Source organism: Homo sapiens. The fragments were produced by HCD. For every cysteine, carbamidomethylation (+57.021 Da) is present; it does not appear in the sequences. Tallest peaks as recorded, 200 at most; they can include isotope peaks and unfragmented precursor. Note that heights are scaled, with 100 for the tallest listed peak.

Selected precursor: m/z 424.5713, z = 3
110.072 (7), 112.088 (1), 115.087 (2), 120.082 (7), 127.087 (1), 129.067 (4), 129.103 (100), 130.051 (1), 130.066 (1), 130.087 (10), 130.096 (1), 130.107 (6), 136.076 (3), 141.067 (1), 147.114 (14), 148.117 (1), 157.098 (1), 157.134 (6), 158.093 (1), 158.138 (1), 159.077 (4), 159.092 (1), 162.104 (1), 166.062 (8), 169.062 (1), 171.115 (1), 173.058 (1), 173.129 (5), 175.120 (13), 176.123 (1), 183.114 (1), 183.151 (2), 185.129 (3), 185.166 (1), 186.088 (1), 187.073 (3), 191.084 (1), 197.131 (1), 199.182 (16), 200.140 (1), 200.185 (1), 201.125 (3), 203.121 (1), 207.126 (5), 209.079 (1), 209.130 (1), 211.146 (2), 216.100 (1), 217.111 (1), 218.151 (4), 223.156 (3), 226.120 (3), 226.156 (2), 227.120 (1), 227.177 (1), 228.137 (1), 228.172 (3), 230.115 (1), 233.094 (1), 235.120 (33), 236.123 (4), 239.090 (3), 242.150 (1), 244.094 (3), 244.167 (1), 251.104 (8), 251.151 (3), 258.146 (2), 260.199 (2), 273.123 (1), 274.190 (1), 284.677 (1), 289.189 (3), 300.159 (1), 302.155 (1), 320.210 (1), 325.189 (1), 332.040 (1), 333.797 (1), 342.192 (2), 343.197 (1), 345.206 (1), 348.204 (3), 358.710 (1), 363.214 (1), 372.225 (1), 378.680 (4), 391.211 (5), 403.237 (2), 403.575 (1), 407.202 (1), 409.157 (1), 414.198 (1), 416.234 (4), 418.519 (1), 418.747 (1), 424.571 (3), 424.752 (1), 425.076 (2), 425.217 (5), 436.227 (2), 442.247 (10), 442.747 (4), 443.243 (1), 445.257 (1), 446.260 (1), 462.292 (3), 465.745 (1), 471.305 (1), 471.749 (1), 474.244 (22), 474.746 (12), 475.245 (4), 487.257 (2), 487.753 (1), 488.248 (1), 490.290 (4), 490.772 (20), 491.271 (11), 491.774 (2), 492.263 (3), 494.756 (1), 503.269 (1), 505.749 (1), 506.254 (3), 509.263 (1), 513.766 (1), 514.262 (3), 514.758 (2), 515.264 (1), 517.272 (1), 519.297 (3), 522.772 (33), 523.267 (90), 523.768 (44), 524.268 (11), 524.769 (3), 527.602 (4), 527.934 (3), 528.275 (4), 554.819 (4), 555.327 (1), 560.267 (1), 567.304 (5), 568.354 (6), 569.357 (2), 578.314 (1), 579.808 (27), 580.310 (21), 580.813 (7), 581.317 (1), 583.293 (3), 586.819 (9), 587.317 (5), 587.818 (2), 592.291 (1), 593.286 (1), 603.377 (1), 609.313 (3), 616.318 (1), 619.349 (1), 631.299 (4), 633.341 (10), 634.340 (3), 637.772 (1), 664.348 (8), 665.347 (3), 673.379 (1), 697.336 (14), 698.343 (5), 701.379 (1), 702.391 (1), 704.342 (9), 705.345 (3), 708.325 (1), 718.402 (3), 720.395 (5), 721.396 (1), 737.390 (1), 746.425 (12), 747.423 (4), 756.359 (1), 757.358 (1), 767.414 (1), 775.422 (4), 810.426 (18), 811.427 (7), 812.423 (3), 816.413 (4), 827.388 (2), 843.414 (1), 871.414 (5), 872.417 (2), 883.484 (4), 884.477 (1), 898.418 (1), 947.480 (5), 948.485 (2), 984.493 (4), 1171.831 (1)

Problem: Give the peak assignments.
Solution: 147.11: y1 +K; 218.15: y2 +A; 289.19: y3 +A; 436.23: y4 +M(ox); 583.29: y5 +F; 697.34: y6 +N; 810.43: y7 +I; 947.48: y8 +H; 474.24: y8++; 522.77: y9++ +P; 586.82: y10++ +K; 228.17: b2 +VK; 345.21: b6++; 418.75: b7++ +F; 492.26: b8++ +M(ox); 129.10: y1-H2O; 130.09: y1-NH3; 200.14: y2-H2O; 201.13: y2-NH3; 372.23: y4-CH4SO; 519.30: y5-CH4SO; 633.34: y6-CH4SO; 746.43: y7-CH4SO; 883.48: y8-CH4SO; 442.25: y8-CH4SO++; 490.77: y9-CH4SO++; 514.26: y9-NH3++; 554.82: y10-CH4SO++; 211.15: b2-NH3; 445.26: b4-NH3; 403.24: precursor-CH4SO+++; 424.57: precursor+++; 348.20: internal PHI; 363.21: internal KPH; 409.16: internal NFM(ox); 756.36: internal PHINFM(ox); 110.07: Imm-H; 120.08: Imm-F; 148.12: y1 isotope; 403.58: precursor-CH4SO+++ isotope; 442.75: y8-CH4SO++ isotope; 474.75: y8++ isotope; 475.25: y8++ 2nd isotope; 491.27: y9-CH4SO++ isotope; 491.77: y9-CH4SO++ 2nd isotope; 587.32: y10++ isotope; 587.82: y10++ 2nd isotope; 634.34: y6-CH4SO isotope; 698.34: y6 isotope; 747.42: y7-CH4SO isotope; 811.43: y7 isotope; 812.42: y7 2nd isotope; 948.49: y8 isotope

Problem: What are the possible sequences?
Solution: VKPHINFM(ox)AAK 99%

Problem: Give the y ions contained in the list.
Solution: y1, y2, y3, y4, y5, y6, y7, y8, y9 and y10.